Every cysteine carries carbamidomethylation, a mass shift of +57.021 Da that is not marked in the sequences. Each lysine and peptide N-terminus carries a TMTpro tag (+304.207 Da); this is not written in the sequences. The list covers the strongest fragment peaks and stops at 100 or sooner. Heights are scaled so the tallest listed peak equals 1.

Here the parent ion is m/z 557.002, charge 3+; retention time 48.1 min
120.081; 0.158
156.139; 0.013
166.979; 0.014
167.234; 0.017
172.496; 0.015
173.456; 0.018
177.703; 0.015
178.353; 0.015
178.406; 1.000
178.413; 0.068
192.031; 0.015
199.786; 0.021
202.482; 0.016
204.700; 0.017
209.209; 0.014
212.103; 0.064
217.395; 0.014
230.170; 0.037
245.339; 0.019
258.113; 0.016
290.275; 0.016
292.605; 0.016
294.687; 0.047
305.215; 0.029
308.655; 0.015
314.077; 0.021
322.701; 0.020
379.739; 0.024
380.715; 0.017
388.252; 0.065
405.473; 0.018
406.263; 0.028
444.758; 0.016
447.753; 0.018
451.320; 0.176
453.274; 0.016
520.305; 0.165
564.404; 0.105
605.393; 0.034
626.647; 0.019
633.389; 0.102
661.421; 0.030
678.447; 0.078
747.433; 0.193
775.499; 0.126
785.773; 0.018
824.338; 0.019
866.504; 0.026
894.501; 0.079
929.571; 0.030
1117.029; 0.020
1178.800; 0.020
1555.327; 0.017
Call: TNINFPNLK - 99%
Calculated mass: 1667.9856 Da
Bonds covered: 8 of 8
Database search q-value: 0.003
Protein's organism: Homo sapiens
Specificity: one end was not made by the enzyme
Ion assignments: y(1) = 451.32 | y(2) = 564.40 | y(3) = 678.45 | y(4) = 775.50 | y(4)++ = 388.25 | b(1) = 406.26 | b(2) = 520.31 | b(3) = 633.39 | b(4) = 747.43 | b(5) = 894.50 | y(3)-NH3 = 661.42 | y(4)-NH3++ = 379.74 | y(5)-NH3++ = 453.27 | a(3) = 605.39 | a(5) = 866.50 | int(PN) = 212.10 | F immonium = 120.08 | tag ion = 305.22

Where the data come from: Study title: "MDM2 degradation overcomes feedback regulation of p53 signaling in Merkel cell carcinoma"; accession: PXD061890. The biological material was derived from Homo sapiens. Protein cleavage by trypsin. Which instrument and fragmentation? Orbitrap Fusion Lumos and HCD.